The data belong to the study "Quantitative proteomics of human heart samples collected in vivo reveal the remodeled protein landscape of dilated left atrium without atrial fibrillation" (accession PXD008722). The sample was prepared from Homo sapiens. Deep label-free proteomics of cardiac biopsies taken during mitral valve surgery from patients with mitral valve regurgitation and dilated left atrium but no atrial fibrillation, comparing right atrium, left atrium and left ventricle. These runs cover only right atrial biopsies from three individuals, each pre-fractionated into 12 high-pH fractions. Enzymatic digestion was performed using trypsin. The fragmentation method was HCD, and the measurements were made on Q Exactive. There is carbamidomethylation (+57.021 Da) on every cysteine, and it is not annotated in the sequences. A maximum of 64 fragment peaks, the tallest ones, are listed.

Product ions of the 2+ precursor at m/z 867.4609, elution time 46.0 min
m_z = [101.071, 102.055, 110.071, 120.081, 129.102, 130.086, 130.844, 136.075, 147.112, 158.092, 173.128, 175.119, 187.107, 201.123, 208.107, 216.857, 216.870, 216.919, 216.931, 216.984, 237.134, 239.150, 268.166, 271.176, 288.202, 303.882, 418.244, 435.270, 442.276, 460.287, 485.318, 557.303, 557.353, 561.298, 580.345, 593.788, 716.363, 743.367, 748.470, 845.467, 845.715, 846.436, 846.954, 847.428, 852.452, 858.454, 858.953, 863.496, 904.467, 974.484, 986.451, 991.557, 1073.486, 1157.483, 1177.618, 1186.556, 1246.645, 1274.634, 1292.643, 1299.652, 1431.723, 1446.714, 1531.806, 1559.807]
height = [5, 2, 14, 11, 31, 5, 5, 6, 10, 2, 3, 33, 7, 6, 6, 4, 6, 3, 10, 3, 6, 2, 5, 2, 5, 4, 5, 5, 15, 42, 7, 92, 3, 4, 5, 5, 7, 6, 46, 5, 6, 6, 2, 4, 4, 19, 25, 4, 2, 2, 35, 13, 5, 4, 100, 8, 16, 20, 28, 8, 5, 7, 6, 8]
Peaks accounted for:
175.119: y1+
288.202: y2+
435.270: y3+
748.470: y6+
863.496: y7+
991.557: y8+
1177.618: y10+
1292.643: y11+
187.107: b2+
442.276: b4+
557.303: b5+
743.367: b7+
986.451: b9+
1073.486: b10+
593.788: b11++
1299.652: b12+
1446.714: b13+
1559.807: b14+
158.092: y1-NH3+
271.176: y2-NH3+
418.244: y3-NH3+
1274.634: y11-H2O+
1431.723: y12-NH3+
716.363: y12-NH3++
268.166: b3-H2O+
1531.806: a14+
858.454: p-H2O++
858.953: p-NH3++
173.128: internal SI-CO
201.123: internal SI
101.071: imm(Q)
102.055: imm(E)
120.081: imm(F)
Best match: VSVRN(deam)GEQDSILFIR
Confidence in the match: confident
Theoretical neutral mass: 1732.9108 Da
Precursor error: -2.0 ppm
Share of listed intensity explained: 70%
From protein: Myosin-binding protein H-like (MYBPHL, A2RUH7)
Species: Homo sapiens
Neutral mass: 1732.907 Da
Order taken from the database: V1-S2, V3-R4, G6-E7